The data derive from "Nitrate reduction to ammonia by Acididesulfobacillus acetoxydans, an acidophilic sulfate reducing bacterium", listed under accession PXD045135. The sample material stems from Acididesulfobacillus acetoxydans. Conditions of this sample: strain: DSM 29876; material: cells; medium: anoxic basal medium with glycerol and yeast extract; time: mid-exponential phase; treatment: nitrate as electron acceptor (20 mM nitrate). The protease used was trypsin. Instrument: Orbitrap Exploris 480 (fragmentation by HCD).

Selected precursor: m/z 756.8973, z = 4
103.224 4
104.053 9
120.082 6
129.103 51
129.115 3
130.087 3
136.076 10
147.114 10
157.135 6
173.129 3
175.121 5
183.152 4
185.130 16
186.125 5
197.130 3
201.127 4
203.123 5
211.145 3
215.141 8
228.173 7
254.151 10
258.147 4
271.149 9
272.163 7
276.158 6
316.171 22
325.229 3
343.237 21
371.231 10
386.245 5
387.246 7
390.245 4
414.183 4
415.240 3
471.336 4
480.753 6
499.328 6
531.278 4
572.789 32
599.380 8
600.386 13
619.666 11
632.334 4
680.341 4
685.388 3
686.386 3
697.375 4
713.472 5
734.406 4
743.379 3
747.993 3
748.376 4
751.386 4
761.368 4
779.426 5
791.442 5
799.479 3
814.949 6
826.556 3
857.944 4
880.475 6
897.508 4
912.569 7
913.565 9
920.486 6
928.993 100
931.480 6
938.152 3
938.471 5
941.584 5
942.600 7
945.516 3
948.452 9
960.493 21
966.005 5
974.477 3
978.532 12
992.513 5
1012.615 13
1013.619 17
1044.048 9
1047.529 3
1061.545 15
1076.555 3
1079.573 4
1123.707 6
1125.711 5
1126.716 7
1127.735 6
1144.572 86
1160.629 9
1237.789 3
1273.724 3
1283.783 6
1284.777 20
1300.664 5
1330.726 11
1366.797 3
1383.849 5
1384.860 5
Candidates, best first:
- SIADKAEGKPGVIFPAFSDYGLEEAVEGK, probability 90%
Modified residues: none
Chemical formula: C137H210N32O45
Theoretical neutral mass: 3023.5128 Da
Mass error: +15.6 ppm
Backbone bonds with an ion: 9 of 28
Explained peaks: 120.082 (imm. F), 129.103 (y1-18), 130.087 (y1-17), 136.076 (imm. Y), 147.114 (y1), 173.129 (a2), 186.125 (y2-18), 201.127 (b2), 254.151 (b3-18), 258.147 (b5(2+)), 272.163 (b3), 632.334 (y6), 761.368 (y7), 791.442 (b16(2+)), 931.480 (y9), 966.005 (b19(2+))
Probably co-isolated: IAMVPMANLGLVTPEGSWTKR (3+, m/z 757.74): 175.121 (y1), 185.130 (b2), 316.171 (b3), 415.240 (b4), 960.493 (y8), 1061.545 (y9), 1330.726 (y12)